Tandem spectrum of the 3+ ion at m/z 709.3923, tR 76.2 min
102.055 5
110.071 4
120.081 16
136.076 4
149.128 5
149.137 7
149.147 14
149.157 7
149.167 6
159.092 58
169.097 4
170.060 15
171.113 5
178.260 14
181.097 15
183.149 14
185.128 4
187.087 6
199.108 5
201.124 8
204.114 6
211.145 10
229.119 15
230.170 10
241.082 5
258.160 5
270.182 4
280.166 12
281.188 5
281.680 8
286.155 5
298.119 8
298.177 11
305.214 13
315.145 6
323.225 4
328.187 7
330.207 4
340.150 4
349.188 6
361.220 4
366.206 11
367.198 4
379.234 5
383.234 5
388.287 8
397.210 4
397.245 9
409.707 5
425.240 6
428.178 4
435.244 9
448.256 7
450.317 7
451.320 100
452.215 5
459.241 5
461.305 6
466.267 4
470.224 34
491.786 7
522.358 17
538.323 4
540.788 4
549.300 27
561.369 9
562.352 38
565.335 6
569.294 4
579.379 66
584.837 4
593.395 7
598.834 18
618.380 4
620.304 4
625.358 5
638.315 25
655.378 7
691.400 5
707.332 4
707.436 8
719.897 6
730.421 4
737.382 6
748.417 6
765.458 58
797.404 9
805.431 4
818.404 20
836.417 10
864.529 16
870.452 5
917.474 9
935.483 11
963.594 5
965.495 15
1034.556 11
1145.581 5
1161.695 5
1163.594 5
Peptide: LDVPISGDPAPTVVWQK[+304.2071] (probable)
Formula: C92[13C]7H157N21[15N]2O28 | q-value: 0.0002 | Protein: Myosin-binding protein C, cardiac-type (Mybpc3, O70468) | Taxon: Mus musculus | Neutral mass: 2125.155 Da
Marked peaks: y1 at 451.320, y2 at 579.379, y3 at 765.458, y3++ at 383.234, y4 at 864.529, y5 at 963.594, y7 at 1161.695, b2 at 229.119, b3 at 328.187, b4 at 425.240, b5 at 538.323, b6 at 625.358, b8 at 797.404, b10 at 965.495, b12 at 1163.594, y2-H2O at 561.369, y2-NH3 at 562.352, y2-NH3++ at 281.680, b12-H2O at 1145.581, a2 at 201.124, a4 at 397.245, PA internal at 169.097, PT-CO internal at 171.113, PT-H2O internal at 181.097, PI-CO internal at 183.149, PT internal at 199.108, PI internal at 211.145, VW-CO internal at 258.160, PIS-H2O internal at 280.166, VW internal at 286.155, PIS internal at 298.177, WQ internal at 315.145, PAPT internal at 367.198, PAPTV internal at 466.267, PISGD internal at 470.224, PAPTVV internal at 565.335, Imm-W at 159.092, whole tag at 305.214

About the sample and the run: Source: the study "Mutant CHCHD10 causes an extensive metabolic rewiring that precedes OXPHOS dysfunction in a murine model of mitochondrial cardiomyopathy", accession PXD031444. The origin of the sample is Mus musculus. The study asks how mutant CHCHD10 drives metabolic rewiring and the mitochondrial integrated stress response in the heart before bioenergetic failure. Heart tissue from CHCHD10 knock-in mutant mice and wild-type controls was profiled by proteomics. Sample details: material: heart. The proteins had been digested by trypsin. Acquisition: HCD on Orbitrap Fusion Lumos.